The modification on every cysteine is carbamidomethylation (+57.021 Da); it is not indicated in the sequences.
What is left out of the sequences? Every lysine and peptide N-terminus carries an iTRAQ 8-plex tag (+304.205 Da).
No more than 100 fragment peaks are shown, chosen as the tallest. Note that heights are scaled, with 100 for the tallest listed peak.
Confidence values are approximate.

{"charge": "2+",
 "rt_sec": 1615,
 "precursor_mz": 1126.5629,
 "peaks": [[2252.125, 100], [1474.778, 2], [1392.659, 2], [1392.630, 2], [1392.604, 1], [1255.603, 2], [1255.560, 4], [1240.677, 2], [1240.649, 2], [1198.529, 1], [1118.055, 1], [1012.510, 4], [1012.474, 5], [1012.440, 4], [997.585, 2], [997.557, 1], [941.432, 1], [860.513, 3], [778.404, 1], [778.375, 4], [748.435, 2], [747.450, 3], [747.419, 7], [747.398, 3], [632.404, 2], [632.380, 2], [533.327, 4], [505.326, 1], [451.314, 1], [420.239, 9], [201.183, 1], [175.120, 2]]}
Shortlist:
1. DLVDLHGADAYPFTEER, 99%
Matched intensity: 82%; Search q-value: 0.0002
Peak labels: 175.120 is y1; 420.239 is b1; 505.326 is a2; 533.327 is b2; 632.404 is b3; 747.419 is b4; 778.375 is y6; 860.513 is b5; 941.432 is y7; 997.557 is b6; 1012.474 is y8; 1118.055 is prec-NH3 2+; 1198.529 is y10; 1240.649 is b9; 1255.560 is y11; 1392.630 is y12; 2252.125 is prec

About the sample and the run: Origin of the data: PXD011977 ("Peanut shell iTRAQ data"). Origin (species): Arachis hypogaea. The sample: run type: fraction series; material: shell; extract: high-pH reversed-phase peptide fraction; itraq channels: mixed treatment conditions. The protein sample was treated with trypsin for digestion. Measured on TripleTOF 5600.